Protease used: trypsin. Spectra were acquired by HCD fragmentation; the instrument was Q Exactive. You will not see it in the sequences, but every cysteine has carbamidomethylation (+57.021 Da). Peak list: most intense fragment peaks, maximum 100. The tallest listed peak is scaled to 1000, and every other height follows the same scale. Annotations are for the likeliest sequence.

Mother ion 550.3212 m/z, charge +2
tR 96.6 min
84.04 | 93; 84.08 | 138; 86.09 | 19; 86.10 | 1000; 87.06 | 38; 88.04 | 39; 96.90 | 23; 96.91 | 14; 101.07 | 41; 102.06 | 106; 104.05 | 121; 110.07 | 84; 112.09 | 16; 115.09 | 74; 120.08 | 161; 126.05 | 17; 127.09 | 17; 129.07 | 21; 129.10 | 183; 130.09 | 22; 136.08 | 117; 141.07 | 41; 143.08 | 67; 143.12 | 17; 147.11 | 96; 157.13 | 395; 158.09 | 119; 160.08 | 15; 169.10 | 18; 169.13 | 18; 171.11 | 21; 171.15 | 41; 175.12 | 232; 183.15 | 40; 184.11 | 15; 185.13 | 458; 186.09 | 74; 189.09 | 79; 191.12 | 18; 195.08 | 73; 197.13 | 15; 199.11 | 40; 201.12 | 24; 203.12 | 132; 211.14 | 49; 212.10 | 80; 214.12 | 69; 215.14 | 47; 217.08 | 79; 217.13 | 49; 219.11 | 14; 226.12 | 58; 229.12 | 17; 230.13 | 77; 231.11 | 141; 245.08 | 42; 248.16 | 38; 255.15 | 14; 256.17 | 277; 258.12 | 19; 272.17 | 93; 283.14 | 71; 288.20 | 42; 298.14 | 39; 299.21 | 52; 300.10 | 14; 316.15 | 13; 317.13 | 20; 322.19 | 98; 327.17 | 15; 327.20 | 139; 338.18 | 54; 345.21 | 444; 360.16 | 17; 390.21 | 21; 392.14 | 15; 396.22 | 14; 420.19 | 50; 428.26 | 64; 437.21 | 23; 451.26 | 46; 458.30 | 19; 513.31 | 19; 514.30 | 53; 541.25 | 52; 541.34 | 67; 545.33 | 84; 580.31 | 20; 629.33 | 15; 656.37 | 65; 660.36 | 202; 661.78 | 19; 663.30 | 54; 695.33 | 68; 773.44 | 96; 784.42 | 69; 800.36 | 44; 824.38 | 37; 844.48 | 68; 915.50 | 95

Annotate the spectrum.
147.11: y1+ | 248.16: y2+ | 345.21: y3+ | 458.30: y4+ | 545.33: y5+ | 660.36: y6+ | 773.44: y7+ | 844.48: y8+ | 185.13: b2+ | 256.17: b3+ | 327.20: b4+ | 129.10: y1-H2O+ | 130.09: y1-NH3+ | 157.13: a2+ | 299.21: a4+ | 115.09: AA-CO internal | 143.08: AA internal | 171.11: PT-CO internal | 183.15: IP-CO internal | 199.11: PT internal | 201.12: SI internal | 211.14: IP internal | 214.12: AAA internal | 229.12: IN(+0.98) internal | 298.14: IN(+0.98)S-H2O internal | 316.15: IN(+0.98)S internal | 84.08: immonium K-NH3 | 86.10: immonium L/I

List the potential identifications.
IAAAIN(+0.98)SIPTK
Reliability: very strong, 99%

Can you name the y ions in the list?
y1, y2, y3, y4, y5, y6, y7 and y8.

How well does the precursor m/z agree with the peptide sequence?
The deviation from the calculated m/z of 550.3215 is -0.6 ppm.

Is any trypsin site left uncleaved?
Missed sites: 0.

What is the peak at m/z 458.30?
m/z 458.30: y4+, the last 4 residues (IPTK), charge 1+.